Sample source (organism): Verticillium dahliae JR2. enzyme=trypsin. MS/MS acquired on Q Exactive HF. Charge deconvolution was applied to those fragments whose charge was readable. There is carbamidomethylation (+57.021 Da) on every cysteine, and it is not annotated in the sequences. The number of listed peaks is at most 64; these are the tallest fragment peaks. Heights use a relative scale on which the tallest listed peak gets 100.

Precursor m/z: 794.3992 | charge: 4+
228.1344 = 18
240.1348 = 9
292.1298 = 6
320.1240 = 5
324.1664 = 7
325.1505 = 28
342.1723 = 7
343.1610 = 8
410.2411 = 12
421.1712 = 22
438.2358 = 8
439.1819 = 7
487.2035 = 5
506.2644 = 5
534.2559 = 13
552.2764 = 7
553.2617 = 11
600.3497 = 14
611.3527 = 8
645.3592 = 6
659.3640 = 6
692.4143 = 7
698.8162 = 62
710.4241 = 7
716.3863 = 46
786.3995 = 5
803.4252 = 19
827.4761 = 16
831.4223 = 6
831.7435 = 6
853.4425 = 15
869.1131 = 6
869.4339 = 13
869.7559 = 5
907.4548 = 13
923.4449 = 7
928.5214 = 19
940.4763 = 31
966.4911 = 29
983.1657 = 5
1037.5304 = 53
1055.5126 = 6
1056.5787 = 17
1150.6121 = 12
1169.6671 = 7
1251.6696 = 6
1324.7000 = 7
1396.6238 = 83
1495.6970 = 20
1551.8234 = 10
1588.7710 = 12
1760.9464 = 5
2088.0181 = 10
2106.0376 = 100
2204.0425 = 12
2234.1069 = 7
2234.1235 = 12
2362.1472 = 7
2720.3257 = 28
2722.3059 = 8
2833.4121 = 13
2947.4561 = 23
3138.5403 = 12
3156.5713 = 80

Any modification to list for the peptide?
No reportable modification.

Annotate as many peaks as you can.
y6 (659.3640), y7 (716.3863), y8 (853.4425), y9 (940.4763), y10 (1055.5126), y13 (1396.6238), y13++ (698.8162), y14 (1495.6970), y16++ (869.4339), y20 (2106.0376), y21 (2234.1235), y23+++ (831.4223), y24+++ (869.1131), y25 (2720.3257), y25+++ (907.4548), y26 (2833.4121), y27 (2947.4561), y27+++ (983.1657), b2 (228.1344), b3 (342.1723), b14 (1551.8234), y20-H2O (2088.0181), b3-H2O (324.1664), b3-NH3 (325.1505), b4-NH3 (438.2358), b5-H2O (552.2764), b5-NH3 (553.2617), b8-H2O (923.4449), b16-H2O (1760.9464), internal NID (343.1610), internal DLEE (487.2035), internal PGTINK (611.3527)

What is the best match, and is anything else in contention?
QVNIDLEEKPGTINKVPEDDSHGGGWLAR, 99%

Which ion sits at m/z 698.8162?
m/z 698.8162, ion y13++, the last 13 residues (PEDDSHGGGWLAR), charge 2+.

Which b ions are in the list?
b2, b3 and b14.

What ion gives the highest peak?
Ion: y20. m/z: 2106.0376. Corresponds to the last 20 residues (PGTINKVPEDDSHGGGWLAR), charge 1+.